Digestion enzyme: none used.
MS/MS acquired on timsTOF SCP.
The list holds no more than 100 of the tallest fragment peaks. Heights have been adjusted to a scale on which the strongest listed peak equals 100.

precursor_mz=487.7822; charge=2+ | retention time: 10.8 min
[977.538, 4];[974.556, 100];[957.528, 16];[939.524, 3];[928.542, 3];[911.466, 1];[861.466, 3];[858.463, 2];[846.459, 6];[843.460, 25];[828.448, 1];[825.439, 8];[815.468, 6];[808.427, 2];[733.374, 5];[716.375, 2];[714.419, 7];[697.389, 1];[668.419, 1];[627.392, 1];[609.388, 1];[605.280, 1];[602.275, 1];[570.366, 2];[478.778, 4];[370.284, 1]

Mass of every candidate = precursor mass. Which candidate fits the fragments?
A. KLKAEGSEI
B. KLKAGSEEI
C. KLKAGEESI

Answer A: KLKAEGSEI. Per candidate, the matched b and y ions number 8 for A, 6 for B and 6 for C.

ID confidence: near certain
Fragment matches: 974.556 precursor | 843.460 b8 | 825.439 b8-H2O | 714.419 b7 | 815.468 a8 | 846.459 y8 | 733.374 y7 | 478.778 precursor-H2O++ | 570.366 b5 | 627.392 b6 | 697.389 b7-NH3 | 605.280 y6 | 370.284 b3 | 828.448 y8-H2O